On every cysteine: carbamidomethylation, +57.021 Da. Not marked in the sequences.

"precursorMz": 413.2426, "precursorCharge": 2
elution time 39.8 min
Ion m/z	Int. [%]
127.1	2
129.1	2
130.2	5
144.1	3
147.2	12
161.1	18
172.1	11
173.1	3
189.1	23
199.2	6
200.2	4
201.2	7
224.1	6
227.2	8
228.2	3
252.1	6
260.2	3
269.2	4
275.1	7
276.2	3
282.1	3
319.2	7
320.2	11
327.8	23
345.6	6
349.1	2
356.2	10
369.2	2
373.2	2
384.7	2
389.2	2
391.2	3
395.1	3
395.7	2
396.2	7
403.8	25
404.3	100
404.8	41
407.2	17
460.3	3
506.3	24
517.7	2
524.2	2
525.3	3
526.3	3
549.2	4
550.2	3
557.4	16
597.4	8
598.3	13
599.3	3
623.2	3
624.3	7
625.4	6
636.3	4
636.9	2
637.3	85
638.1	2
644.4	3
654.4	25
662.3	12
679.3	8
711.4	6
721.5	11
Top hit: NGPPSLIK
Chance of being right: 99%
Calculated mass: 824.4756 Da; Species: Prymnesium parvum; Residues the ladder does not order: none
Annotation: 129.1 is y1-H2O | 130.2 is y1-NH3 | 144.1 is a2 | 147.2 is y1 | 172.1 is b2 | 252.1 is b3-NH3 | 260.2 is y2 | 269.2 is b3 | 327.8 is y6++ | 349.1 is b4-NH3 | 356.2 is y7++ or y3-NH3 | 373.2 is y3 | 404.3 is p-H2O++ | 460.3 is y4 | 549.2 is b6-NH3 | 557.4 is y5 | 636.3 is y6-H2O | 654.4 is y6 | 662.3 is b7-NH3 | 679.3 is b7 | 711.4 is y7

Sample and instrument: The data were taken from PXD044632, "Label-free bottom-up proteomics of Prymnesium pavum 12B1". Species: Prymnesium parvum. Sample details: strain: 12B1; material: lyophilized cell pellet; extract: tryptic peptides (urea/SDS lysate). Proteins were proteolysed with trypsin. Fragmentation was carried out by CID, with Orbitrap Fusion as the instrument. Fragment masses are of low resolution, good to about 0.5 m/z.